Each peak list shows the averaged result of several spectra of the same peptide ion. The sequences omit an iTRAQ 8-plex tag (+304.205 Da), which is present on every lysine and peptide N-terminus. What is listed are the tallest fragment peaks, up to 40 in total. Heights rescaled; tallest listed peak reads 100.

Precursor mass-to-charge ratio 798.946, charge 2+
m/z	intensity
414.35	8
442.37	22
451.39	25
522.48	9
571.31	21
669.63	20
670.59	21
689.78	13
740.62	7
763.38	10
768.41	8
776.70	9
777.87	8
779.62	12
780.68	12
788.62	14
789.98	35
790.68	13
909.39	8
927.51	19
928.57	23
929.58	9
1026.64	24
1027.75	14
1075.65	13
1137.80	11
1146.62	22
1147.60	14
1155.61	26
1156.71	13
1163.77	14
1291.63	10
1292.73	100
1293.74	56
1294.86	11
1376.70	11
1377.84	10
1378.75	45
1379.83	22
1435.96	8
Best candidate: HEVEEFAK (99%)
Calculated mass: 1595.8769 Da | Bond coverage: 6 of 7 | Protein match: Serine hydroxymethyltransferase 1, mitochondrial (SHM1, Q9SZJ5) | Organism: Arabidopsis thaliana | Order taken from the database: none
Ions assigned: 414.35 a1+, 442.37 b1+, 451.39 y1+, 522.48 y2+, 571.31 b2+, 669.63 y3+, 670.59 b3+, 789.98 precursor-H2O++, 927.51 y5+, 928.57 b5+, 929.58 b5+ isotope, 1026.64 y6+, 1027.75 y6+ isotope, 1075.65 b6+, 1146.62 b7+, 1147.60 b7+ isotope, 1155.61 y7+, 1156.71 y7+ isotope

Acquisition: The sample was obtained from Arabidopsis thaliana. Peptides were fragmented with CID. Fragment tolerance: 0.5 m/z.